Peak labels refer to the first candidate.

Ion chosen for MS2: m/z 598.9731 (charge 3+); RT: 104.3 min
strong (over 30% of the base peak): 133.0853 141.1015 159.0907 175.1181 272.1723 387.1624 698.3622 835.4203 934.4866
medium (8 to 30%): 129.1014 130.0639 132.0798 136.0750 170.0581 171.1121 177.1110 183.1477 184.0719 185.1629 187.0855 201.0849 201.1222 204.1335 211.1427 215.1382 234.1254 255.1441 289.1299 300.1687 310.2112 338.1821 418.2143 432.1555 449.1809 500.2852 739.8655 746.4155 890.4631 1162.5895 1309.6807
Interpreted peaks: immonium Y 136.0750; immonium W 159.0907; y1 175.1181; a2 272.1723; b2 300.1687; y2 338.1821; y6^2 418.2143; int(WFD) 449.1809; y5 698.3622; y11-NH3^2 739.8655; y6 835.4203; y7 934.4866; y9 1162.5895; y10 1309.6807
Rank 1: LWWFDIVHNVFYR (confidence 99%)
Chemical formula: C91H119N21O18; Calculated monoisotopic mass: 1793.9042 Da; Precursor mass error: -3.7 ppm; Matched intensity: 44%; Bonds covered: 8 of 12; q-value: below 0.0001; Source protein: Haloacid dehalogenase, subfamily IA (NITMOv2_2468, A0A0K2GD49); Residues: 76-88; Taxon: Nitrospira moscoviensis; Observed mass: 1793.897 Da; Stretches of unproven order: L1-W2, D5-I6, N9-F11

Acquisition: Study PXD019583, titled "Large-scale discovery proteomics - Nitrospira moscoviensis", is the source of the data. The sample was obtained from Nitrospira moscoviensis. Digestion: trypsin. Instrument = Q Exactive.